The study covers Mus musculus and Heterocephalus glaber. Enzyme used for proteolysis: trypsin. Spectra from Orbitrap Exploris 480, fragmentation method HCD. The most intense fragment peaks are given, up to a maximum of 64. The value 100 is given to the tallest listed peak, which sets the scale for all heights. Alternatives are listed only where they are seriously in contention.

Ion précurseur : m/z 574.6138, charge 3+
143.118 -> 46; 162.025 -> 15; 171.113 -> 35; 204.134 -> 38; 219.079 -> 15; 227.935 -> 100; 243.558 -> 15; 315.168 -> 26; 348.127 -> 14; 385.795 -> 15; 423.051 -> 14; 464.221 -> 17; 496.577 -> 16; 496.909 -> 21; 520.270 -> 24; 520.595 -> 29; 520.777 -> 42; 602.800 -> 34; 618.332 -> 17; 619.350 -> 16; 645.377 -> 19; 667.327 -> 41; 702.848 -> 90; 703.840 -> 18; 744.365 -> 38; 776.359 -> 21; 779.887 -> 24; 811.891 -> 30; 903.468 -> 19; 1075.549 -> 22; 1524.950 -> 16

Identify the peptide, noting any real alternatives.
VAM[Oxidation]AEEGGERVLMEGK
How sure: secure, 99%

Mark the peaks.
a2 at 143.12, b2 at 171.11, y2 at 204.13, internal AM[Oxidation] at 219.08, y3-H2O at 315.17, y4 at 464.22, y11^2 at 602.80, y12^2 at 667.33, y13^2 at 702.85, y14-CH4SO^2 at 744.37, y14^2 at 776.36, y15^2 at 811.89, y10 at 1075.55

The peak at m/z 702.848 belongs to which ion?
m/z 702.848, ion y13^2, the last 13 residues (AEEGGERVLMEGK), charge 2+.

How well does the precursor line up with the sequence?
From the calculated m/z, 574.6114, an error of +4.2 ppm follows.